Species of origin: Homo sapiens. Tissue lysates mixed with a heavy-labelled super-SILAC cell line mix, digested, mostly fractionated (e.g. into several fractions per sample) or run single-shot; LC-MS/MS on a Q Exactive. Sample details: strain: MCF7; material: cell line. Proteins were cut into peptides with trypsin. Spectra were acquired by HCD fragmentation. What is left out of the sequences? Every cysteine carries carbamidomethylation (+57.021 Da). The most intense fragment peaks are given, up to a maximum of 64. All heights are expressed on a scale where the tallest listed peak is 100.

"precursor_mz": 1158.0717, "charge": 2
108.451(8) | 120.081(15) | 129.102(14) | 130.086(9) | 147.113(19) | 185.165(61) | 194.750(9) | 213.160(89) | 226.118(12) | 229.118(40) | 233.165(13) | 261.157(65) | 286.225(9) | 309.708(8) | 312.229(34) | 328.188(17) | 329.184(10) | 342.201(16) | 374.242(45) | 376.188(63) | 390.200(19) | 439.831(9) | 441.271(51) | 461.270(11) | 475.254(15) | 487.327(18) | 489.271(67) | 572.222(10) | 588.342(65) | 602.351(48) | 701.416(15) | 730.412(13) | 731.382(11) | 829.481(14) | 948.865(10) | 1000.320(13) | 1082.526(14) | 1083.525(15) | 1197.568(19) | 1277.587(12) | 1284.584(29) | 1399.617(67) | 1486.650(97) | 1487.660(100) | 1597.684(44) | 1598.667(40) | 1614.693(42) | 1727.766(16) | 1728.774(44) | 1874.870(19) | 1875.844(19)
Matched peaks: 147.11 is y1 +K, 261.16 is y2 +N, 374.24 is y3 +I, 487.33 is y4 +L, 602.35 is y5 +D, 731.38 is y6 +E, 1082.53 is y9 +STY, 1197.57 is y10 +D, 1284.58 is y11 +S, 1399.62 is y12 +N[+0.9840], 1486.65 is y13 +S, 1614.69 is y14 +Q, 1727.77 is y15 +L, 1874.87 is y16 +F, 213.16 is b2 +IV, 312.23 is b3 +V, 441.27 is b4 +E, 588.34 is b5 +F, 701.42 is b6 +L, 829.48 is b7 +Q, 129.10 is y1-H2O, 130.09 is y1-NH3, 1597.68 is y14-NH3, 185.17 is a2, 229.12 is internal-VE, 328.19 is internal-VVE, 329.18 is internal-LQS, 342.20 is internal-DLI, 376.19 is internal-VEF, 390.20 is internal-EFL, 475.25 is internal-VVEF, 489.27 is internal-VEFL, 120.08 is F immonium, 1083.53 is y9 M+1, 1487.66 is y13 M+1
Candidates, best first:
- IVVEFLQSN[+0.9840]SDSTYEDLINK (confidence 99%)
Modifications: deamidation on N9
Calculated monoisotopic mass: 2314.1216 Da
Mass error: +3.1 ppm
Explained intensity: 84%
Source protein: DNA (cytosine-5)-methyltransferase 1 (DNMT1, P26358)
Species: Homo sapiens
Neutral mass: 2314.129 Da
Stretches of unproven order: I1-V2, S12-Y14